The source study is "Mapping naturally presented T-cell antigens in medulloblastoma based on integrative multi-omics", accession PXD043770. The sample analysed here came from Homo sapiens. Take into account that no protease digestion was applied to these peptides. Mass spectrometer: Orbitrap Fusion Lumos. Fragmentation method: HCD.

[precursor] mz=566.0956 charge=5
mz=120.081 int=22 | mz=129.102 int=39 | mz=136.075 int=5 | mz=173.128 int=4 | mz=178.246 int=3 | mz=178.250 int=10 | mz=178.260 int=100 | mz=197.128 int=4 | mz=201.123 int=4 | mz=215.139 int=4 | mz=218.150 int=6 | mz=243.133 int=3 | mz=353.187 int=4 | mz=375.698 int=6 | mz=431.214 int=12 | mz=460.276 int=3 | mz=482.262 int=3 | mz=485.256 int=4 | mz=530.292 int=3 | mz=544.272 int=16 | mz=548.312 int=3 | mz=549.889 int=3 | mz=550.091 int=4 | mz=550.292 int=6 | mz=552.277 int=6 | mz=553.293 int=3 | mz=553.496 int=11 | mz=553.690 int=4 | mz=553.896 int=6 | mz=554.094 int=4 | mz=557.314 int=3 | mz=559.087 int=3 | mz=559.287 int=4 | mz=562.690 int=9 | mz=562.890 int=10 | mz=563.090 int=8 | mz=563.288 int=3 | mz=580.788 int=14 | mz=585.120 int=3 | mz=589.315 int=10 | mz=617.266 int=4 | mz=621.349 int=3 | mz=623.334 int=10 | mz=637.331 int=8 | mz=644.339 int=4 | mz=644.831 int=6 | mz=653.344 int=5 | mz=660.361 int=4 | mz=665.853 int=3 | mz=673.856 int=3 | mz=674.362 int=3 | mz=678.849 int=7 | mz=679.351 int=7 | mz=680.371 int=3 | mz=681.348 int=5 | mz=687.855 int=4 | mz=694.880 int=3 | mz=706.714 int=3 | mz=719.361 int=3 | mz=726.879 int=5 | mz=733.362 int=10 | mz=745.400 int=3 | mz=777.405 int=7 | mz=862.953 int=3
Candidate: [-17.0265]-QEKLNHQLEGLTFQM[+15.9949]KKNAEELKA
Confidence: almost certain
Alternative assignments: n/a
Calculated mass: 2825.4382 Da
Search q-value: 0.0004
From protein: Apolipoprotein A-IV (APOA4, P06727)
Residues: 231-254
Observed mass: 2825.442 Da
Residues whose order the peaks leave open: Q1-L4, N5-H6, L8-E9, Q14-N18, E21-L22, K23-A24
Assigned peaks:
mz,ion
120.081,F immonium
201.123,y2-17
218.150,y2
431.214,b7^2
460.276,y4
482.262,b4
552.277,b9^2
553.293,precursor-64^5
562.690,precursor-17^5
562.890,precursor-17^5+i
563.090,precursor-17^5+2i
563.288,precursor-17^5+3i
580.788,b10^2
589.315,y5
621.349,y11-64^2
637.331,b11^2
644.339,y11-18^2
644.831,y11-17^2
653.344,y11^2
660.361,y6
678.849,b12-18^2
679.351,b12-18^2+i
687.855,b12^2
694.880,y12-64^2
726.879,y12^2
733.362,b6
745.400,y13-64^2
777.405,y13^2